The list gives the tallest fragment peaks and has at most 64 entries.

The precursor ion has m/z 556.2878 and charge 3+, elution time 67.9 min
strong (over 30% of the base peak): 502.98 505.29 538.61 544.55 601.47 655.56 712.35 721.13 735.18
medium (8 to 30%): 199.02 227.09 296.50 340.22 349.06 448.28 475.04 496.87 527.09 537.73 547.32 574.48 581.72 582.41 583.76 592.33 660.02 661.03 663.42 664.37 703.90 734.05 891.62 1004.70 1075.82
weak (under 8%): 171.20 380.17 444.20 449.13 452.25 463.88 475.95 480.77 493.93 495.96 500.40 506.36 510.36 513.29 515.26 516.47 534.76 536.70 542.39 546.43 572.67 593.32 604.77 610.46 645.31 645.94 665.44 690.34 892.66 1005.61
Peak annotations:
ion	m/z
y6	592.33
y13^2	581.72
b5	505.29
b12^2	538.61
y12-H2O^2	544.55
y4 or b4	448.28
y11^2 or b11^2	502.98
b14-H2O^2 or y14-H2O^2	601.47
b7 or y7	663.42
b11 or y11	1004.70
b5 isotope	506.36
y6 isotope	593.32
Best hit: KYVGGGTAGRGAGSESGR
Reliability: strong
Other contenders: none close
Formula: C67H111N25O25
Monoisotopic mass: 1665.8183 Da
Precursor mass error: +13.9 ppm
Backbone bonds with an ion: 2 of 17
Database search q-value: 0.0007
Protein match: Uncharacterized protein (Q8C3N9)
Location: 89-106
Taxon: Mus musculus
Observed mass: 1665.842 Da
Order taken from the database: K1-G5, G6-A12, G13-R18

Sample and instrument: Sample organism: Mus musculus. Recorded for this sample: material: brain cortex; time: embryonic day 18. The sample was digested using trypsin. Data were collected with CID fragmentation on Orbitrap Exploris 480. Expect fragment mass errors of up to 0.5 m/z.